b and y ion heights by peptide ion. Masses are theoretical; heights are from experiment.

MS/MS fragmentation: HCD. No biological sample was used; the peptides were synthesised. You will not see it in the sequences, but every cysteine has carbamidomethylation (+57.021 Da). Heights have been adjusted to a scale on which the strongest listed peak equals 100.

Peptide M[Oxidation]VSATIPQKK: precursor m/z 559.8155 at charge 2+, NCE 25
[147.11, 8] y1,
[247.11, 78] b2,
[275.21, 6] y2,
[334.14, 18] b3,
[403.27, 2] y3,
[405.18, 5] b4,
[436.76, 11] y8^2,
[486.30, 2] y9^2,
[500.32, 83] y4,
[506.23, 9] b5,
[613.40, 11] y5,
[619.31, 10] b6,
[714.45, 20] y6,
[785.49, 22] y7,
[872.52, 100] y8,
[971.59, 5] y9

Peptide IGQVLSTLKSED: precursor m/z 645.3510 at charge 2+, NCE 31
[134.04, 4] y1,
[171.11, 12] b2,
[263.09, 2] y2,
[299.17, 100] b3,
[350.12, 4] y3,
[398.24, 34] b4,
[478.21, 36] y4,
[511.32, 8] b5,
[591.30, 16] y5,
[692.35, 18] y6,
[699.40, 3] b7,
[779.38, 54] y7,
[812.49, 2] b8,
[892.46, 55] y8,
[991.53, 22] y9,
[1027.61, 2] b10,
[1119.59, 2] y10,
[1156.66, 1] b11,
[1176.61, 18] y11

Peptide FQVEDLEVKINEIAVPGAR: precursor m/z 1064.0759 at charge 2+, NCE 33
[175.12, 11] y1,
[276.13, 74] b2,
[375.20, 21] b3,
[400.23, 100] y4,
[499.30, 16] y5,
[504.25, 7] b4,
[570.34, 26] y6,
[584.35, 7] y11^2,
[619.27, 13] b5,
[683.42, 21] y7,
[698.40, 5] y13^2,
[812.46, 12] y8,
[861.40, 16] b7,
[876.98, 9] y16^2,
[926.51, 79] y9,
[960.47, 7] b8,
[1039.59, 71] y10,
[1088.56, 4] b9,
[1167.68, 99] y11,
[1201.65, 7] b10,
[1266.75, 57] y12,
[1395.80, 47] y13,
[1508.88, 21] y14,
[1623.91, 22] y15,
[1628.85, 5] b14,
[1752.95, 28] y16,
[1852.02, 16] y17

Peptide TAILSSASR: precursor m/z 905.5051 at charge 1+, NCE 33
[173.09, 27] b2,
[175.12, 77] y1,
[262.15, 10] y2,
[286.18, 100] b3,
[333.19, 14] y3,
[399.26, 24] b4,
[420.22, 17] y4,
[486.29, 14] b5,
[507.25, 19] y5,
[573.32, 6] b6,
[620.34, 10] y6,
[644.36, 5] b7,
[731.39, 4] b8,
[733.42, 7] y7,
[804.46, 12] y8

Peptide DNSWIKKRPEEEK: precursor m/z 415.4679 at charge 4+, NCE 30
[147.11, 16] y1,
[230.08, 12] b2,
[276.16, 15] y2,
[305.83, 1] y7^3,
[316.15, 2] y5^2,
[348.53, 3] y8^3,
[386.23, 8] y9^3,
[394.20, 6] y6^2,
[405.20, 2] y3,
[448.25, 15] y10^3,
[458.25, 21] y7^2,
[477.26, 100] y11^3,
[514.79, 2] b8^2,
[515.28, 22] y12^3,
[522.30, 22] y8^2,
[578.84, 36] y9^2,
[631.29, 5] y5,
[671.88, 7] y10^2,
[715.39, 3] y11^2,
[787.39, 2] y6,
[915.49, 2] y7

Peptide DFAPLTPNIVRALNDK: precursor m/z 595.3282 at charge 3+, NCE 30
[147.11, 7] y1,
[262.14, 2] y2,
[263.10, 71] b2,
[334.14, 13] b3,
[376.18, 3] y3,
[489.27, 1] y4,
[521.80, 2] y9^2,
[560.30, 1] y5,
[570.33, 51] y10^2,
[612.84, 3] b11^2,
[620.85, 59] y11^2,
[677.40, 24] y12^2,
[716.40, 3] y6,
[725.92, 100] y13^2,
[761.44, 21] y14^2,
[815.47, 5] y7,
[1042.60, 2] y9,
[1139.65, 31] y10,
[1240.70, 7] y11

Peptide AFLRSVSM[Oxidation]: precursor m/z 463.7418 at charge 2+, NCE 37
[166.05, 100] y1,
[219.11, 11] b2,
[253.09, 37] y2,
[332.20, 5] b3,
[488.30, 16] b4,
[575.33, 31] b5,
[595.29, 9] y5,
[674.40, 14] b6,
[708.37, 24] y6,
[761.43, 11] b7

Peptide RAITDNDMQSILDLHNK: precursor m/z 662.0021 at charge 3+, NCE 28
[147.11, 3] y1,
[228.15, 1] b2,
[261.16, 21] y2,
[341.23, 10] b3,
[370.21, 3] y6^2,
[393.69, 19] b7^2,
[398.21, 11] y3,
[426.75, 7] y7^2,
[442.28, 6] b4,
[459.21, 6] b8^2,
[470.27, 10] y8^2,
[511.30, 17] y4,
[523.24, 6] b9^2,
[534.30, 3] y9^2,
[557.30, 12] b5,
[566.76, 15] b10^2,
[599.82, 6] y10^2,
[626.33, 31] y5,
[671.35, 8] b6,
[739.41, 49] y6,
[786.37, 100] b7,
[852.49, 21] y7,
[862.43, 3] b15^2,
[917.41, 42] b8,
[919.45, 6] b16^2,
[939.53, 57] y8,
[1045.47, 11] b9,
[1067.58, 17] y9,
[1132.51, 12] b10,
[1245.59, 3] b11